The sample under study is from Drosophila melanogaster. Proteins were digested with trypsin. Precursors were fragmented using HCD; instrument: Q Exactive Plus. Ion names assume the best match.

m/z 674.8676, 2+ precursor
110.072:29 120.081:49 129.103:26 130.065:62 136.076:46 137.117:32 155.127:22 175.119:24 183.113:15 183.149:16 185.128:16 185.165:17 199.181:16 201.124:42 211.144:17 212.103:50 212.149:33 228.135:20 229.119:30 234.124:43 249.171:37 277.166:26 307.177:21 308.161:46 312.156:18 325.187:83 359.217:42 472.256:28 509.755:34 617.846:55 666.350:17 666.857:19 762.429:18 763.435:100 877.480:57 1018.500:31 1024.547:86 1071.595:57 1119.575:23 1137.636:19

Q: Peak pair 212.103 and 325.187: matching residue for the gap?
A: Here the gap is 113.084, a match for leucine or isoleucine (L/I) with its residue mass of 113.084.

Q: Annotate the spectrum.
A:
110.072 Imm-H
120.081 Imm-F
137.117 y1-H2O
155.127 y1
183.149 int PL-CO
211.144 int PL
212.103 b2
212.149 y2
307.177 b3-H2O
308.161 b3-NH3
325.187 b3
359.217 y3
472.256 b4
617.846 y11 2+
666.350 parent-NH3 2+
666.857 parent-NH3 2+ isotope
763.435 y7
877.480 y8
1024.547 y9
1119.575 b10-H2O
1137.636 y10

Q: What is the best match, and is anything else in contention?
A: NPLFNPGHIFGK[Label:13C(6)15N(2)], high

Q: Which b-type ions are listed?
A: b2, b3 and b4.

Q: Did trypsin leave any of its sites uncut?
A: None were missed.